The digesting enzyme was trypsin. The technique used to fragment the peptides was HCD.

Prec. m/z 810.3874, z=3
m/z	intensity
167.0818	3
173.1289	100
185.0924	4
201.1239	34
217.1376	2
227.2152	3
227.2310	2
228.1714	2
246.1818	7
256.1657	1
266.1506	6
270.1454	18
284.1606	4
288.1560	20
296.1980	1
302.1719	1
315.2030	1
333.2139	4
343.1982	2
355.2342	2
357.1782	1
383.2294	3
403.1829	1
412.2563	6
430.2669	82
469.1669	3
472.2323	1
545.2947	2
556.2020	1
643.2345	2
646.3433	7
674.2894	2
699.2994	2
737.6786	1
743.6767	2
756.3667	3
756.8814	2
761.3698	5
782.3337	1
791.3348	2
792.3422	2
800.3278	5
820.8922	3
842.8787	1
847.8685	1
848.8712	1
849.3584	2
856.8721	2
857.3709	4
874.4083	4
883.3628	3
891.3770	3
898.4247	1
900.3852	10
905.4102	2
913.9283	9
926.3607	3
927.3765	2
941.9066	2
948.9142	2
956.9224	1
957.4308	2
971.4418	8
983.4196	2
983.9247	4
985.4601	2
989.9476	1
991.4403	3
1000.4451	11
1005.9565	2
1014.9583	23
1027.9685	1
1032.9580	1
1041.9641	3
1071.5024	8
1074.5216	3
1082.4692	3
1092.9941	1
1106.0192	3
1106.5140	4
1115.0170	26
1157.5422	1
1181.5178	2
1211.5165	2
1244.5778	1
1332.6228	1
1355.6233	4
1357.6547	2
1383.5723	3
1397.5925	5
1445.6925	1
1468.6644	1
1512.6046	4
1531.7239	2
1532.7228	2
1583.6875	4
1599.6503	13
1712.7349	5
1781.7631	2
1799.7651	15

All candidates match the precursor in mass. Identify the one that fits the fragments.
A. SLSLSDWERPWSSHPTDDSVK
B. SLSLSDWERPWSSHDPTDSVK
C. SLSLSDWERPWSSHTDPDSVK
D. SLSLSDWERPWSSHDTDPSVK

Choose D, SLSLSDWERPWSSHDTDPSVK. For the b and y ions, the match counts are 19 for A, 20 for B, 20 for C and 22 for D.

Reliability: 0.99
Explained peaks: 246.1818 y2, 333.2139 y3, 430.2669 y4, 545.2947 y5, 646.3433 y6, 761.3698 y7, 898.4247 y8, 985.4601 y9, 1355.6233 y12, 756.3667 y13 2+, 820.8922 y14 2+, 913.9283 y15 2+, 971.4418 y16 2+, 1014.9583 y17 2+, 1071.5024 y18 2+, 1115.0170 y19 2+, 743.6767 y19 3+, 201.1239 b2, 288.1560 b3, 1074.5216 b9, 1357.6547 b11, 1531.7239 b13, 1000.4451 b17 2+, 228.1714 y2-H2O, 315.2030 y3-H2O, 412.2563 y4-H2O, 905.4102 y15-NH3 2+, 1005.9565 y17-H2O 2+, 1106.0192 y19-H2O 2+, 270.1454 b3-H2O, 383.2294 b4-H2O, 991.4403 b17-H2O 2+, 173.1289 a2, 167.0818 PS-H2O internal, 185.0924 PS internal, 266.1506 PSV-H2O internal, 284.1606 PSV internal, 403.1829 SLSD internal, 469.1669 HDTD internal, 472.2323 WER internal, 1106.5140 y19-H2O 2+ M+1, 1532.7228 b13 M+1